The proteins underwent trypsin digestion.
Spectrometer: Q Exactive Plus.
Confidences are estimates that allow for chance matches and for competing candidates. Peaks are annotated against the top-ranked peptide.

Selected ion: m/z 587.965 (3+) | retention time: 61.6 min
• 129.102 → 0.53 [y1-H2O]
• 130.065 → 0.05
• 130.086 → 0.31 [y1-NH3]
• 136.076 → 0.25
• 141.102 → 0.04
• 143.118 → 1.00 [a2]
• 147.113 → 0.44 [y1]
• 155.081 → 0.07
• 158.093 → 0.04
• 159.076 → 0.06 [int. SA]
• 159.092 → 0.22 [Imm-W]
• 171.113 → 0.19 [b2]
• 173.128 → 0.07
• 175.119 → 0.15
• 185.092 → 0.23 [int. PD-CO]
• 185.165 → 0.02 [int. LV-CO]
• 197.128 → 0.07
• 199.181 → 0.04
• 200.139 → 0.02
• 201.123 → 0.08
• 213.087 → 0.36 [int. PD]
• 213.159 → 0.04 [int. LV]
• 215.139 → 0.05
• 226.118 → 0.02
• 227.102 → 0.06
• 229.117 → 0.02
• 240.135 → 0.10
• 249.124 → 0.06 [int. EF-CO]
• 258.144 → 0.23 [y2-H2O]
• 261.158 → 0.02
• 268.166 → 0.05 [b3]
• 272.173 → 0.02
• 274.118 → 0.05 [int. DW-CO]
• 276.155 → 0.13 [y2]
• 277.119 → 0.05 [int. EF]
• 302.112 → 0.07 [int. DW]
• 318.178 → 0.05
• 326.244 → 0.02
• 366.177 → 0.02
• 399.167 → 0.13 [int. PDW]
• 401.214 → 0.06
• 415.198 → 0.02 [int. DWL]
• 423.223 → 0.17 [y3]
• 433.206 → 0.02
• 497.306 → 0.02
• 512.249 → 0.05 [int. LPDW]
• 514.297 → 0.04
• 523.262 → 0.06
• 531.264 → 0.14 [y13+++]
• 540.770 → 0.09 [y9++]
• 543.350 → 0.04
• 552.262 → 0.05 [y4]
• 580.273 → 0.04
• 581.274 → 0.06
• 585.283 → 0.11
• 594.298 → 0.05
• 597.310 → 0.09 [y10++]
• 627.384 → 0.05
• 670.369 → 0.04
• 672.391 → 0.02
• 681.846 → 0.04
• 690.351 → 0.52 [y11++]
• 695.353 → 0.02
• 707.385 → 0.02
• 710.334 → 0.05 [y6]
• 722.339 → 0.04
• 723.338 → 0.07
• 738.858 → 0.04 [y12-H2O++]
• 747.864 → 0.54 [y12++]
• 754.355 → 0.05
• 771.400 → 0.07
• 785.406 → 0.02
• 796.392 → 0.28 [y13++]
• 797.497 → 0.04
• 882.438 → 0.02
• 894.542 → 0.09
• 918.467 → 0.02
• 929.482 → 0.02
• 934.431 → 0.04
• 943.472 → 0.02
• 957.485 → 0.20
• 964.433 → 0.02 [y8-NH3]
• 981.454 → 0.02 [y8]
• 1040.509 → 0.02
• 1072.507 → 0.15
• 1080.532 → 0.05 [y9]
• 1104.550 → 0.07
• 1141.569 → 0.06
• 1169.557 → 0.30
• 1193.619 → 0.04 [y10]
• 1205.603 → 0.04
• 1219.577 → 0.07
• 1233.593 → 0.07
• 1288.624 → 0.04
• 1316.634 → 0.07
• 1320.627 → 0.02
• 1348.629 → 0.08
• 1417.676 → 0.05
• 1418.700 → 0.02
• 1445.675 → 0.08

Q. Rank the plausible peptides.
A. GLPDWLVRDSAEFEK - 0.99
Looks chimeric with: KSYDLDITEIFDGNK (3+), giving 261.158 is y2 | 318.178 is y3 | 433.206 is y4 | 580.273 is y5 | 722.339 is b6